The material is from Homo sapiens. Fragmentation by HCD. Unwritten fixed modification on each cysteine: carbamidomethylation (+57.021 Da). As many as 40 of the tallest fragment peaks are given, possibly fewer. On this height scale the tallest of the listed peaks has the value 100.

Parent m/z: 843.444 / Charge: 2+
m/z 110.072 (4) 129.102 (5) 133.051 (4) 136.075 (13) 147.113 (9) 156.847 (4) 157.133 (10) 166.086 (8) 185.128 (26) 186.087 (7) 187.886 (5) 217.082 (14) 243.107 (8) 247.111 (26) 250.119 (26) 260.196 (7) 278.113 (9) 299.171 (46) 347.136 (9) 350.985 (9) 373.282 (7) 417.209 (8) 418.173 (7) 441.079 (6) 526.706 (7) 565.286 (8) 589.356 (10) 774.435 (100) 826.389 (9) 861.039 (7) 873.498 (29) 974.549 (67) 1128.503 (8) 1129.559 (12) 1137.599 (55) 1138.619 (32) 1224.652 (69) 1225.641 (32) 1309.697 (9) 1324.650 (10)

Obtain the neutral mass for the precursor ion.
1684.873 Da, i.e. (m/z − 1.00728) × 2.

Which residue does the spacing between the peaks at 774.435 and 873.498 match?
gap=99.063; residue=valine (V); residue mass=99.068

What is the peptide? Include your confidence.
IANYSYTVGQSELIK
Confidence in the match: firm, 99%
Could also be: -

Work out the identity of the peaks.
* 129.102 = y1-H2O
* 136.075 = imm Y
* 147.113 = y1
* 157.133 = a2
* 185.128 = b2
* 186.087 = internal AN
* 217.082 = internal SE
* 250.119 = internal NY-CO
* 260.196 = y2
* 278.113 = internal NY
* 299.171 = b3
* 373.282 = y3
* 589.356 = y5
* 774.435 = y7
* 873.498 = y8
* 974.549 = y9
* 1224.652 = y11